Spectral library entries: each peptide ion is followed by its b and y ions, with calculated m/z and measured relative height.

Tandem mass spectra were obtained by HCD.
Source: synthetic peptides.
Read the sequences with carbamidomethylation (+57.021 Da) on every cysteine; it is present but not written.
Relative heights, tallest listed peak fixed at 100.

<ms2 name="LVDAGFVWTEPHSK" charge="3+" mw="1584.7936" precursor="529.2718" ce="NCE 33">
<productMz>147.113 213.160 234.145 234.632 328.187 371.204 442.717 456.245 468.257 492.251 597.299 603.314 687.328 698.347 702.382 884.426 983.495 1130.563 1187.584 1258.621</productMz>
<h>17 23 13 2 10 14 3 2 99 3 16 9 2 65 3 100 43 4 7 2</h>
<annotation>"y1" "b2" "y2" "y4++" "b3" "y3" "y7++" "b5" "y4" "y8++" "y5" "b6" "y12++" "y6" "b7" "y7" "y8" "y9" "y10" "y11"</annotation>
</ms2>

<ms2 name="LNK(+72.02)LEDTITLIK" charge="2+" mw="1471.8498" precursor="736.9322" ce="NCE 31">
<productMz>147.113 228.134 260.197 373.281 393.206 428.250 474.329 500.271 541.334 607.337 623.369 680.390 688.460 803.487 932.530 999.536 1045.614 1245.730 1359.773</productMz>
<h>30 60 17 15 11 100 44 4 5 4 7 3 11 30 42 1 28 13 4</h>
<annotation>"y1" "b2" "y2" "y3" "b6++" "b3" "y4" "b8++" "b4" "b10++" "y10++" "y11++" "y6" "y7" "y8" "b8" "y9" "y10" "y11"</annotation>
</ms2>

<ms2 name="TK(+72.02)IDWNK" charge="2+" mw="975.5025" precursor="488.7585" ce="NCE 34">
<productMz>147.113 261.156 302.171 415.255 438.235 447.235 530.282 562.262 675.346 830.404 875.462</productMz>
<h>22 54 92 15 20 62 11 59 100 4 24</h>
<annotation>"y1" "y2" "b2" "b3" "y6++" "y3" "b4" "y4" "y5" "b6" "y6"</annotation>
</ms2>

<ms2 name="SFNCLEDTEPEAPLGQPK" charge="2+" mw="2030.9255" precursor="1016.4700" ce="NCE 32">
<productMz>147.113 235.108 244.166 349.151 372.224 429.246 509.181 622.265 639.382 710.420 751.308 839.462 936.515 967.383 1065.557 1166.605 1281.632 1410.675</productMz>
<h>20 23 55 14 13 19 28 9 44 12 1 4 100 3 18 20 39 23</h>
<annotation>"y1" "b2" "y2" "b3" "y3" "y4" "b4" "b5" "y6" "y7" "b6" "y8" "y9" "b8" "y10" "y11" "y12" "y13"</annotation>
</ms2>

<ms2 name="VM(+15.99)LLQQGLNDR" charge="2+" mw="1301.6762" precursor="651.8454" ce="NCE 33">
<productMz>175.119 247.111 290.146 360.195 404.189 415.709 472.251 473.279 517.273 528.793 574.294 601.338 602.311 702.353 729.396 786.418 830.411 943.496 1056.580 1203.615</productMz>
<h>29 79 3 55 10 1 1 5 5 1 37 1 2 43 1 4 80 71 100 3</h>
<annotation>"y1" "b2" "y2" "b3" "y3" "y7++" "y8++" "b4" "y4" "y9++" "y5" "b5" "y10++" "y6" "b6" "b7" "y7" "y8" "y9" "y10"</annotation>
</ms2>

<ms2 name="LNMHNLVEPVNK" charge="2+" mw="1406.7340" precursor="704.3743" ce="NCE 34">
<productMz>147.113 228.134 261.156 457.277 496.234 525.291 586.320 610.277 647.832 685.388 723.361 798.472 822.429 912.515 951.472 1049.574 1147.593</productMz>
<h>100 38 61 51 13 12 25 24 8 8 25 4 19 20 33 6 6</h>
<annotation>"y1" "b2" "y2" "y4" "b4" "y9++" "y5" "b5" "y11++" "y6" "b6" "y7" "b7" "y8" "b8" "y9" "b10"</annotation>
</ms2>

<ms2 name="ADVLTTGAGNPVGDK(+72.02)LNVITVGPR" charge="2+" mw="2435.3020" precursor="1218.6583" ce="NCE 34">
<productMz>175.119 272.172 286.140 329.193 399.224 428.262 500.271 529.309 642.393 729.378 741.462 768.941 786.399 855.505 968.589 1168.705 1283.732 1340.753 1439.822 1536.874 1650.917 1707.939 1778.976 1835.997 1937.045</productMz>
<h>14 5 36 43 6 10 7 30 21 4 10 7 4 21 16 42 8 55 7 100 12 24 8 17 7</h>
<annotation>"y1" "y2" "b3" "y3" "b4" "y4" "b5" "y5" "y6" "b8" "y7" "y14++" "b9" "y8" "y9" "y10" "y11" "y12" "y13" "y14" "y15" "y16" "y17" "y18" "y19"</annotation>
</ms2>

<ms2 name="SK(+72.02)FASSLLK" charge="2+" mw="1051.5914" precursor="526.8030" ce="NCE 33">
<productMz>147.113 260.197 288.155 373.281 383.229 397.208 460.313 506.261 547.345 593.293 680.325 793.409 906.493</productMz>
<h>100 54 12 13 1 3 19 10 40 5 31 71 30</h>
<annotation>"y1" "y2" "b2" "y3" "y7++" "b7++" "y4" "b4" "y5" "b5" "b6" "b7" "b8"</annotation>
</ms2>

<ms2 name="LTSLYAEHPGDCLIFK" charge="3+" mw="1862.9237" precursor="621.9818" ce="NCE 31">
<productMz>147.113 204.136 215.139 294.181 302.171 398.207 407.265 415.255 458.232 475.244 535.269 543.774 578.318 608.295 643.814 680.380 725.345 781.887 795.407 825.403 875.927 915.457 949.481 1069.531 1086.540 1449.683 1457.673</productMz>
<h>86 100 39 32 11 2 2 3 2 8 12 7 3 5 6 5 12 10 9 15 7 1 40 1 8 1 2</h>
<annotation>"y1" "y3++" "b2" "y2" "b3" "y6++" "y3" "b4" "b8++" "y8++" "b10++" "y9++" "b5" "y10++" "y11++" "y5" "y12++" "y13++" "y6" "y14++" "y15++" "b8" "y8" "b10" "y9" "y12" "b13"</annotation>
</ms2>

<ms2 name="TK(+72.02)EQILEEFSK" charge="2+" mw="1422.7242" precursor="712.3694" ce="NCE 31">
<productMz>147.113 234.145 302.171 376.695 381.213 431.214 457.745 497.266 510.256 559.272 561.787 639.298 661.846 672.356 752.383 785.440 865.467 914.483 993.525 1122.568 1322.684</productMz>
<h>93 42 81 9 15 27 4 6 26 9 12 23 3 6 21 9 12 7 9 100 2</h>
<annotation>"y1" "y2" "b2" "y6++" "y3" "b3" "b7++" "y8++" "y4" "b4" "y9++" "y5" "y10++" "b5" "y6" "b6" "y7" "b7" "y8" "y9" "y10"</annotation>
</ms2>

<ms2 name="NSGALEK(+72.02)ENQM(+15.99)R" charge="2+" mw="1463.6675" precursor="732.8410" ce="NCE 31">
<productMz>175.119 202.082 259.104 322.154 330.141 443.225 447.211 450.213 451.217 511.732 564.256 568.274 572.267 603.793 632.304 693.298 772.384 893.415 901.426 1015.469 1022.457 1135.541 1143.528 1206.578 1263.600 1290.563</productMz>
<h>46 64 63 13 100 15 2 12 2 5 29 19 8 1 2 57 2 41 3 1 61 45 1 5 7 1</h>
<annotation>"y1" "b2" "b3" "y2" "b4" "b5" "y6++" "y3" "b8++" "y7++" "y4" "y8++" "b6" "y9++" "y10++" "y5" "b7" "y6" "b8" "b9" "y7" "y8" "b10" "y9" "y10" "b11"</annotation>
</ms2>

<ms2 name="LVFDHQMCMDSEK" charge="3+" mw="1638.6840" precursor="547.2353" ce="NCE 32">
<productMz>147.113 213.160 305.131 363.187 385.146 436.210 478.214 516.226 583.225 609.255 640.739 714.273 740.373 747.297 763.807 769.286 871.413 900.326 1028.385 1031.444 1280.470</productMz>
<h>100 44 1 39 22 6 10 2 50 6 14 30 3 3 27 12 2 39 11 1 1</h>
<annotation>"y1" "b2" "y5++" "y3" "y6++" "b7++" "y4" "b8++" "y9++" "y5" "y10++" "y11++" "b6" "b12++" "y12++" "y6" "b7" "y7" "y8" "b8" "y10"</annotation>
</ms2>

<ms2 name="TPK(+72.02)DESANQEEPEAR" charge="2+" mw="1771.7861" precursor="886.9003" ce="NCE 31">
<productMz>175.119 199.108 246.156 399.224 472.251 514.251 522.236 601.294 630.279 643.293 651.278 730.325 730.337 764.326 787.850 836.376 858.395 972.438 1043.464 1043.475 1130.507 1259.550 1301.549 1374.577</productMz>
<h>100 11 21 18 31 24 1 11 2 8 2 12 12 1 1 5 27 4 5 5 2 1 2 1</h>
<annotation>"y1" "b2" "y2" "b3" "y4" "b4" "b9++" "y5" "y11++" "b5" "b11++" "b6" "y6" "b13++" "y13++" "y14++" "y7" "y8" "b9" "y9" "y10" "y11" "b11" "y12"</annotation>
</ms2>

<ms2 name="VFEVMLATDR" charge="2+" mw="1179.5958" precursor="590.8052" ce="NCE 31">
<productMz>175.119 247.144 290.146 353.681 376.187 391.194 403.215 462.231 475.255 575.315 706.355 719.380 790.417 805.424 891.464 934.466 1081.535</productMz>
<h>51 79 5 1 48 17 5 42 11 53 76 6 1 68 1 100 12</h>
<annotation>"y1" "b2" "y2" "y6++" "b3" "y3" "y7++" "y4" "b4" "y5" "y6" "b6" "b7" "y7" "b8" "y8" "y9"</annotation>
</ms2>